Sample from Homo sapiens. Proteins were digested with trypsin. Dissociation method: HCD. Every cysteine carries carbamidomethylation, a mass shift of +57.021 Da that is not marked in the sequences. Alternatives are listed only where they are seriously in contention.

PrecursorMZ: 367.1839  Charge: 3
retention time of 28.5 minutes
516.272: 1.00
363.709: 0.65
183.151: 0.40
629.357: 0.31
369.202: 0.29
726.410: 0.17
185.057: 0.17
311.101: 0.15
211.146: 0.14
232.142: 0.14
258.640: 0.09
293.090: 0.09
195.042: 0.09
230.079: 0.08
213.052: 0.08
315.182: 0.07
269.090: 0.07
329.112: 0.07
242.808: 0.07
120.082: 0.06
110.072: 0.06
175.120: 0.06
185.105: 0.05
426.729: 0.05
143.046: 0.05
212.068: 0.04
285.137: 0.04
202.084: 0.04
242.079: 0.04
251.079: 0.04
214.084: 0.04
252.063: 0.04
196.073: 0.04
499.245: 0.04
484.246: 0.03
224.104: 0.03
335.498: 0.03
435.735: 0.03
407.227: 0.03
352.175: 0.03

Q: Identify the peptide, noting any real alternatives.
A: DNGSPIFHGR (prob. 99%)

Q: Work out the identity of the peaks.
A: 516.272 [y4]; 363.709 [y6++]; 183.151 [internal PI-CO]; 629.357 [y5]; 369.202 [y3]; 726.410 [y6]; 211.146 [internal PI]; 232.142 [y2]; 258.640 [y4++]; 230.079 [b2]; 213.052 [b2-NH3]; 315.182 [y5++]; 269.090 [b3-H2O]; 120.082 [immonium F]; 110.072 [immonium H]; 175.120 [y1]; 185.105 [y3++]; 426.729 [y8-H2O++]; 212.068 [b2-H2O]; 285.137 [internal FH]; 202.084 [a2]; 499.245 [y4-NH3]; 484.246 [y9-NH3++]; 435.735 [y8++]; 407.227 [y7++]; 352.175 [y3-NH3]

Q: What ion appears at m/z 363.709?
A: Ion: y6++. m/z: 363.709. Corresponds to the last 6 residues (PIFHGR), charge 2+.

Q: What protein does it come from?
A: Protein tyrosine phosphatase domain-containing protein 1 (PTPDC1, A2A3K4), residues 469 to 478.

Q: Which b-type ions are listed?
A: b2.

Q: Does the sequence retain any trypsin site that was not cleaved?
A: It has none.